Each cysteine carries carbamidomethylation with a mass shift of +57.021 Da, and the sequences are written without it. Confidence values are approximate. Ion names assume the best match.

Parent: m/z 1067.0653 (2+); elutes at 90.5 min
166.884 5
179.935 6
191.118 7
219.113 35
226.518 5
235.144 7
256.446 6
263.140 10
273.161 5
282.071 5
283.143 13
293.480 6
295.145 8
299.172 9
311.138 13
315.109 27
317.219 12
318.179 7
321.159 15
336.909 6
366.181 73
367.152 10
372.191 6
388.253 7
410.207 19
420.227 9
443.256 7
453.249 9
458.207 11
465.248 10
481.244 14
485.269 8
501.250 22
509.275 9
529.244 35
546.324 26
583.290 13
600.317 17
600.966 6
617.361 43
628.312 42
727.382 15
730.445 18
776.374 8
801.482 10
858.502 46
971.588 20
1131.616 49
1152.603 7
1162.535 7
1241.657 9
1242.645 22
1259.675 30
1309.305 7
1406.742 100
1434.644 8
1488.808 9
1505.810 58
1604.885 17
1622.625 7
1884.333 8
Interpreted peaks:
y3 +AVK: 317.22
y4 +A: 388.25
y6 +GT: 546.32
y7 +A: 617.36
y8 +I: 730.45
y9 +A: 801.48
y10 +G: 858.50
y11 +L: 971.59
y12 +C: 1131.62
y13 +Q: 1259.68
y14 +F: 1406.74
y15 +V: 1505.81
y16 +V: 1604.89
b2 +AF: 219.11
b3 +F: 366.18
b4 +Y: 529.24
b5 +V: 628.31
b6 +V: 727.38
b9 +FQC: 1162.54
y13-H2O: 1241.66
y13-NH3: 1242.65
a2: 191.12
a4: 501.25
a5: 600.32
internal YV-CO: 235.14
internal YV: 263.14
internal FY-CO: 283.14
internal FF: 295.15
internal FY: 311.14
internal FYV: 410.21
internal FFY: 458.21
internal FYVV: 509.28
Hits:
* AFFYVVFQCLGAIAGTAAVK (99%)
Elemental formula: C102H153N23O25S
Theoretical neutral mass: 2132.1129 Da
Taxon: Drosophila melanogaster
Observed mass: 2132.116 Da
Stretches of unproven order: A1-F2, G15-T16, A18-K20

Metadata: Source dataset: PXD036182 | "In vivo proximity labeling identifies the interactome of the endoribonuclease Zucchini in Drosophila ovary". In terms of species, the sample is from Drosophila melanogaster. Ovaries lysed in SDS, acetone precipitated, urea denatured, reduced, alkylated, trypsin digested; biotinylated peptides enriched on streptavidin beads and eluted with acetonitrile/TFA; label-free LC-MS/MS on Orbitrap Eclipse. Recorded for this sample: material: ovary; extract: streptavidin-enriched biotinylated peptides. Enzymatic digestion was performed using trypsin. Fragmentation by HCD; spectra measured on Orbitrap Eclipse.